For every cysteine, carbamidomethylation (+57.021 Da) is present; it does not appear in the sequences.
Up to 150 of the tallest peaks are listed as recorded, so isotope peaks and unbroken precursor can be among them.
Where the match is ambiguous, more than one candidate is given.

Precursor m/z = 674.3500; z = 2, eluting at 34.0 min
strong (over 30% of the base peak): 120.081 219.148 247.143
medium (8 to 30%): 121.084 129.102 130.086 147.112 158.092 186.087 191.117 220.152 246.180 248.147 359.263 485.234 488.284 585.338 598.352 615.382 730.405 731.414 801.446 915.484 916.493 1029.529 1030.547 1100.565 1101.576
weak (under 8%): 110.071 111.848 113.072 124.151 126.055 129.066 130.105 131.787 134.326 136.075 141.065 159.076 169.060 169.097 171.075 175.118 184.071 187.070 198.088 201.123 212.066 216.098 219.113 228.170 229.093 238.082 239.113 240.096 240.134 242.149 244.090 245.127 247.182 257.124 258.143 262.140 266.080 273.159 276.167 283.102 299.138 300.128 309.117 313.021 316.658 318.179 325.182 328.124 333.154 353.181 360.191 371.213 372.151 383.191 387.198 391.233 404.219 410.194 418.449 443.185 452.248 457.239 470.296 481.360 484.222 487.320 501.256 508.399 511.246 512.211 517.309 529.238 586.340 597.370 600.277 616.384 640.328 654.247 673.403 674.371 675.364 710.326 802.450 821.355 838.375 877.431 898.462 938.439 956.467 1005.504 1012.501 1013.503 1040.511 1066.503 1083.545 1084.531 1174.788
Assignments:
y1+ +K: 147.11
y2+ +V: 246.18
y3+ +L: 359.26
y4+ +Q: 487.32
y5+ +Q: 615.38
y6+ +D: 730.41
y7+ +A: 801.45
y8+ +N: 915.48
y9+ +N: 1029.53
y10+ +A: 1100.57
b2+ +VF: 247.14
b3+ +A: 318.18
y1-H2O+: 129.10
y1-NH3+: 130.09
y2-H2O+: 228.17
y4-NH3+: 470.30
y5-NH3+: 598.35
y8-NH3+: 898.46
y9-NH3+: 1012.50
y10-NH3+: 1083.55
b5-NH3+: 529.24
b6-NH3+: 600.28
a2+: 219.15
int. AN-CO: 158.09
int. AD-CO: 159.08
int. AN: 186.09
int. AD: 187.07
int. FA-CO: 191.12
int. DQ-CO: 216.10
int. FA: 219.11
int. NN: 229.09
int. QL: 242.15
int. DQ: 244.09
int. QQ: 257.12
int. ANN: 300.13
int. FAN: 333.15
int. DQQ: 372.15
int. ADQQ: 443.19
int. DQQL: 485.23
imm F: 120.08
imm F isotope: 121.08
y1-H2O+ isotope: 130.11
a2+ isotope: 220.15
y2+ isotope: 247.18
b2+ isotope: 248.15
y5+ isotope: 616.38
y6+ isotope: 731.41
y7+ isotope: 802.45
y8+ isotope: 916.49
y9-NH3+ isotope: 1013.50
y10+ isotope: 1101.58
Putative peptide: VFANNADQQLVK as its M+1 isotope - 90%
PTMs: none
Chemical formula: C59H95N17O19
Calculated monoisotopic mass: 1345.6990 Da
Share of listed intensity explained: 76%
Cleavages seen: 10 of 11
Organism: Homo sapiens
Stretches of unproven order: V1-F2

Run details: This one is from Homo sapiens. Digestion of the proteins employed trypsin. Fragmentation technique: HCD.